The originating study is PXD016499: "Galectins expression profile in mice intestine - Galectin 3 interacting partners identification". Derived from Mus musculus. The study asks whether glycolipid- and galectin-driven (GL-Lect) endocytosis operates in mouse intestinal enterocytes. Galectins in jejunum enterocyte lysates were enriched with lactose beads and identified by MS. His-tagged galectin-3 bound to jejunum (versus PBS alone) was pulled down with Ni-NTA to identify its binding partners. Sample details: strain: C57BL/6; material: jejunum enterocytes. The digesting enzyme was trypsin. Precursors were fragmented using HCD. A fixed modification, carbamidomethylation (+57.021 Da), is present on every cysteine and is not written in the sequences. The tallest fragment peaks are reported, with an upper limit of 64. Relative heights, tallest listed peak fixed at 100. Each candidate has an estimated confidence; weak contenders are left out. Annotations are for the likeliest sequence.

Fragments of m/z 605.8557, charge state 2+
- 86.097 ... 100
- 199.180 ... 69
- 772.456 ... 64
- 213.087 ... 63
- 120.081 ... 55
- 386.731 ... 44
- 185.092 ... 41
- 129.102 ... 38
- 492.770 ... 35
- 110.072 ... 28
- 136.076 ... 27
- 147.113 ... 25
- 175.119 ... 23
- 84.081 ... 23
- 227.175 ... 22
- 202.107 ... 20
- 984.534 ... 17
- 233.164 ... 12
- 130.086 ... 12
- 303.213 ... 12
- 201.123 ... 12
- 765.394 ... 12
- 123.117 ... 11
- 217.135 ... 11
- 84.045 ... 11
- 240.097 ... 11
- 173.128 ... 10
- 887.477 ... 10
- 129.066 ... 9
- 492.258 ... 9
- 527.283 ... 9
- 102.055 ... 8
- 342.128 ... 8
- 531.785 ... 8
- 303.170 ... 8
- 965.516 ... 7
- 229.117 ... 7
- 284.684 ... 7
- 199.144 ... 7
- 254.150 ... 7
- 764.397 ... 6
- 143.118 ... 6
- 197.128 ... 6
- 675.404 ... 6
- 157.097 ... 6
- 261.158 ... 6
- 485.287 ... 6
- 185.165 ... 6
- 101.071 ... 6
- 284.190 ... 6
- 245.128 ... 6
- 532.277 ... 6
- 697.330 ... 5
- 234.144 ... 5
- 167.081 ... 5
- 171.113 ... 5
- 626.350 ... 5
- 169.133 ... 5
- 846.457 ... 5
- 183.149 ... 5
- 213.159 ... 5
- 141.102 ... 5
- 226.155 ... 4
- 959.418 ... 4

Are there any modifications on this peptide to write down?
Nope.

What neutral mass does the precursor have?
The calculation (m/z − 1.00728) × 2 returns 1209.697 Da.

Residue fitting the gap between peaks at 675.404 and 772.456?
The gap comes to 97.052. The residue that fits is proline (P), residue mass 97.053.

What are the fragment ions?
147.113 y1, 675.404 y7, 772.456 y8, 386.731 y8++, 887.477 y9, 984.534 y10, 492.770 y10++, 227.175 b2, 129.102 y1-H2O, 130.086 y1-NH3, 199.180 a2, 527.283 int. PSSAAL, 84.081 immonium K-NH3, 86.097 immonium L/I

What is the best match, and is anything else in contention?
LLPDPSSAALVK
Conf.: high